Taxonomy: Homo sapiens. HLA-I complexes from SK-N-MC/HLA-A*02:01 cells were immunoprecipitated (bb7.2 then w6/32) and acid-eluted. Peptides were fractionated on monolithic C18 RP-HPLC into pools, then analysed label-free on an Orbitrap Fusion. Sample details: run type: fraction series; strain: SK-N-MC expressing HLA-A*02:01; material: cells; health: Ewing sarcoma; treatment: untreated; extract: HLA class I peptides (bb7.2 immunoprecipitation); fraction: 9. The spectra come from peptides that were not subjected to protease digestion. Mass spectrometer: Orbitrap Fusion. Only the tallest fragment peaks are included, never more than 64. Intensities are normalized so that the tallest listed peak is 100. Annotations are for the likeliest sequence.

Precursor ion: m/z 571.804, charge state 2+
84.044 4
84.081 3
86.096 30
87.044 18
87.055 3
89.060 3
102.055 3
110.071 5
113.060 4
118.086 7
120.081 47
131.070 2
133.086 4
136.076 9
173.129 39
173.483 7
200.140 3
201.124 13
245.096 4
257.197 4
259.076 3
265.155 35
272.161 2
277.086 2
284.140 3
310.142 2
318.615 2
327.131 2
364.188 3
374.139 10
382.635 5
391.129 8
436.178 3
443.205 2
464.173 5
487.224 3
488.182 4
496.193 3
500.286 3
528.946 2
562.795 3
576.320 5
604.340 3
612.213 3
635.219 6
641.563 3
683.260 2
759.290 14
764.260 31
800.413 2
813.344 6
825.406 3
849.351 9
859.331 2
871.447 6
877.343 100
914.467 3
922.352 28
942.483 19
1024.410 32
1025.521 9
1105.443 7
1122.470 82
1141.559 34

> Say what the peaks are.
118.086 y(1) +V, 500.286 y(4) +PWV, 800.413 y(6) +YH, 871.447 y(7) +A, 942.483 y(8) +A, 201.124 b(2) +SL, 272.161 b(3) +A, 1025.521 b(9), 173.129 a(2), 562.795 precursor-H2O(2+), 443.205 AAYH internal, 86.096 immonium L/I, 110.071 immonium H, 136.076 immonium Y

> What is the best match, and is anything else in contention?
  SLAAYHPWVV 98%

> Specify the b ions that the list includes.
b2, b3 and b9.

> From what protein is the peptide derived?
Ceramide-1-phosphate transfer protein (CPTP, Q5TA50), residues 145 to 154.

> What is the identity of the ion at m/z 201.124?
The peak at m/z 201.124 belongs to b(2), i.e. the first 2 residues (SL), charge 1+.